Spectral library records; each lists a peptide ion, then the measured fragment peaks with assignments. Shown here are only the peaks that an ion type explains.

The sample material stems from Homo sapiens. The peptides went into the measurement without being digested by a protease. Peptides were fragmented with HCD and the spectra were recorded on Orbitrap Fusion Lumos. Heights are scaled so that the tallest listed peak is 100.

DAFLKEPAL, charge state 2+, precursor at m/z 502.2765
120.081 / 73 Imm-F
132.102 / 100 y1
159.077 / 57 a2
169.097 / 10 int. PA
185.129 / 19 y2-H2O
187.072 / 30 b2
203.139 / 46 y2
300.192 / 91 y3
334.140 / 30 b3
371.229 / 25 int. LKE
426.235 / 21 int. KEPA
429.235 / 9 y4
518.298 / 34 int. FLKE
539.319 / 9 y5-H2O
557.329 / 49 y5
670.414 / 42 y6
704.362 / 41 b6
817.483 / 18 y7
872.453 / 17 b8
Estimated probability: 0.99

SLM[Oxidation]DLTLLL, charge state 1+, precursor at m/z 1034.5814
201.123 / 14 b2
227.176 / 18 y2-H2O
284.159 / 13 b3-CH4SO
348.159 / 35 b3
376.154 / 81 int. LM[Oxidation]D
445.175 / 25 b4-H2O
463.185 / 100 b4
477.202 / 21 int. M[Oxidation]DLT
548.275 / 21 a5
576.271 / 35 b5
659.307 / 76 b6-H2O
677.318 / 26 b6
726.400 / 18 b7-CH4SO
772.389 / 33 b7-H2O
Estimated probability: 0.99

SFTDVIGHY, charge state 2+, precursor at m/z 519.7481
110.071 / 7 Imm-H
120.081 / 14 Imm-F
136.076 / 5 Imm-Y
195.088 / 7 int. GH
207.113 / 100 a2
217.082 / 6 int. TD
235.108 / 24 b2
308.172 / 5 int. IGH
316.150 / 4 int. TDV
319.140 / 17 y2
336.155 / 3 b3
376.161 / 27 y3
433.172 / 3 b4-H2O
467.226 / 6 y8-H2O++
489.246 / 22 y4
510.743 / 7 prec-H2O++
588.315 / 15 y5
703.341 / 21 y6
786.379 / 5 y7-H2O
804.389 / 56 y7
Estimated probability: 0.99

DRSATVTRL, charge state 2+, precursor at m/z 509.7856
255.109 / 12 b2-NH3
443.760 / 6 y8-NH3++
444.237 / 16 b8++
452.272 / 100 y8++
500.782 / 13 prec-H2O++
501.275 / 17 prec-NH3++
589.370 / 13 y5
630.320 / 12 b6
660.407 / 16 y6
731.367 / 8 b7
747.437 / 26 y7
Estimated probability: 0.99

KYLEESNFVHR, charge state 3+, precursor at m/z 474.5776
120.081 / 71 Imm-F
136.076 / 40 Imm-Y
156.593 / 12 y2++
175.119 / 44 y1
215.139 / 16 int. LE-CO
243.134 / 15 int. LE
247.144 / 13 int. FV
249.160 / 39 int. YL-CO
277.155 / 15 int. YL
279.661 / 16 y4++
312.178 / 100 y2
411.246 / 94 y3
468.902 / 19 prec-NH3+++
500.237 / 11 y8-H2O++
534.292 / 16 b4
558.315 / 61 y4
565.783 / 17 y9++
647.315 / 10 y10++
663.335 / 19 b5
672.358 / 29 y5
732.355 / 11 b6-H2O
742.365 / 10 y6-NH3
750.367 / 14 b6
759.390 / 33 y6
847.385 / 17 b7-NH3
864.411 / 36 b7
871.408 / 13 y7-NH3
888.433 / 33 y7
1000.451 / 20 y8-NH3
1011.478 / 11 b8
1017.475 / 38 y8
Estimated probability: 0.99